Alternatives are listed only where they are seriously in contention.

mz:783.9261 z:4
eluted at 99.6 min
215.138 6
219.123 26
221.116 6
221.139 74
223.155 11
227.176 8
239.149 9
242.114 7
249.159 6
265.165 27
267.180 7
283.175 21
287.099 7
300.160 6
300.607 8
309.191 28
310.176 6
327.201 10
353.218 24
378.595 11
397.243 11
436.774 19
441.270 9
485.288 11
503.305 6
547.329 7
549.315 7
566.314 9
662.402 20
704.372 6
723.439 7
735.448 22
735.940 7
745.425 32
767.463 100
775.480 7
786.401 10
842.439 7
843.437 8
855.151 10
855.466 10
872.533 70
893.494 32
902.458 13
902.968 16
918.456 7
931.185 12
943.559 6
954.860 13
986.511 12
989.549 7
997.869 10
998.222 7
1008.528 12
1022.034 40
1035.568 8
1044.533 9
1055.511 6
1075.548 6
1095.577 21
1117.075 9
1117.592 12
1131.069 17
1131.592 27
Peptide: ISTLRDETGAIFIDRDPAAFAPILNFLR
Estimated confidence: very likely
Also possible: none found
PTMs: none | Molecular formula: C143H226N38O41 | Mass error: -0.5 ppm | Protein match: BTB/POZ domain-containing protein KCTD3 (KCTD3, Q9Y597) | Precursor neutral mass: 3131.675 Da | Order taken from the database: I1-A10, I11-D16, P17-A18, N25-R28
Identified fragments: {"397.243": "b4-H2O", "436.774": "y7²⁺", "549.315": "y4", "662.402": "y5", "775.480": "y6", "872.533": "y7", "902.458": "b16²⁺", "943.559": "y8", "986.511": "b18²⁺", "1022.034": "b19²⁺", "1044.533": "b10", "1095.577": "b20²⁺", "1131.069": "b21²⁺"}

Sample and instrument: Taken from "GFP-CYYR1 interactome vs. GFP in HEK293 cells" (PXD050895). Organism(s): Homo sapiens. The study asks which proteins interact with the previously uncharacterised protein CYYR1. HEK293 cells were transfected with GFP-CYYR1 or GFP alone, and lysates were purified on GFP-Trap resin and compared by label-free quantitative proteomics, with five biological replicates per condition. Recorded for this sample: strain: HEK293; material: cell lysate; extract: GFP-Trap affinity pull-down. Proteins were proteolysed with trypsin. Fragmentation by HCD; spectra measured on Q Exactive HF-X.